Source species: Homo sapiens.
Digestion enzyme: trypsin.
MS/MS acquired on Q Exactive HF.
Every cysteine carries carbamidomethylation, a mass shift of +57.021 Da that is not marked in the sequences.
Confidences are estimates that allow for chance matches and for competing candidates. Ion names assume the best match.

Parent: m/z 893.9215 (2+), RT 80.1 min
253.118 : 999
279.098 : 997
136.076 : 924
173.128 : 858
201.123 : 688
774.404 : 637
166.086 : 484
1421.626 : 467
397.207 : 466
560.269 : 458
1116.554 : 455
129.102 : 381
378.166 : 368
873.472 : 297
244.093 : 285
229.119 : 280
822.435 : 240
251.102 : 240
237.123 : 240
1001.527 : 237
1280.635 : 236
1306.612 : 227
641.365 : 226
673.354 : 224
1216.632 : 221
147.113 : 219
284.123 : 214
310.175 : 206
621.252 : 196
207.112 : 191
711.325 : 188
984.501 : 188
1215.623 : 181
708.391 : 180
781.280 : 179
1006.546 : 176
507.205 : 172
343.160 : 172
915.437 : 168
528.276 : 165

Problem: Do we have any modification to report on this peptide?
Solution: None to report.

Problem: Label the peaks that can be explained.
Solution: y1 (166.086); y2 (253.118); y6 (708.391); y7 (822.435); y9 (1006.546); y11 (1280.635); b2 (279.098); b3 (378.166); b4 (507.205); b5 (621.252); b6 (781.280); b11 (1306.612); b12 (1421.626); b12++ (711.325); a2 (251.102); int. LS-CO (173.128); int. LS (201.123); int. VE (229.119); int. EN (244.093); int. VEN (343.160); imm Y (136.076)

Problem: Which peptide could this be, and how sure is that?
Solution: YDVENCLANKVDLSF
Estimated confidence: 0.99

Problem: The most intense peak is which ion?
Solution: It is y2 at m/z 253.118: the last 2 residues (SF), charge 1+.